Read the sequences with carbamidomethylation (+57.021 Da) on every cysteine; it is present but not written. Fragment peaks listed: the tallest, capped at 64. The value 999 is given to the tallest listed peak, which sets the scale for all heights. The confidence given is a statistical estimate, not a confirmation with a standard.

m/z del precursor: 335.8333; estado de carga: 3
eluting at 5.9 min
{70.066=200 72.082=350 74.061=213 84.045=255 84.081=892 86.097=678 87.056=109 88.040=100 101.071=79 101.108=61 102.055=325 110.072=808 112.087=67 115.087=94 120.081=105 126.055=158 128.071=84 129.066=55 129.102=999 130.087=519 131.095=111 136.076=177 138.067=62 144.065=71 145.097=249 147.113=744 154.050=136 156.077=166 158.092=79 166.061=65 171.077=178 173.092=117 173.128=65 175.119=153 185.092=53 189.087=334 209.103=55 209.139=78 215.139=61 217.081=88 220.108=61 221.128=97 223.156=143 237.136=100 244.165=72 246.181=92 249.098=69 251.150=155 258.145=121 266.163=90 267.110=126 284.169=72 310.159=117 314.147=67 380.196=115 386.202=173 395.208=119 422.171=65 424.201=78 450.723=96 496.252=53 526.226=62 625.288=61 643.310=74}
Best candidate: SEEERVEK (75%)
Assignments:
mz,ion
72.082,immonium V
74.061,y1^2+
84.045,immonium E-18
84.081,immonium K-17
101.108,immonium K
102.055,immonium E
112.087,immonium R-17
129.102,y1-18
130.087,y1-17
147.113,y1
189.087,a2
217.081,b2
258.145,y2-18
266.163,y4^2+
386.202,y6-18^2+
395.208,y6^2+
450.723,y7-18^2+

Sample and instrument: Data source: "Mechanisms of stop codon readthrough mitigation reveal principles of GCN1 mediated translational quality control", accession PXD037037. Species in the dataset: Caenorhabditis elegans and Homo sapiens. The digestion used trypsin. Run on Q Exactive HF, fragmented with HCD.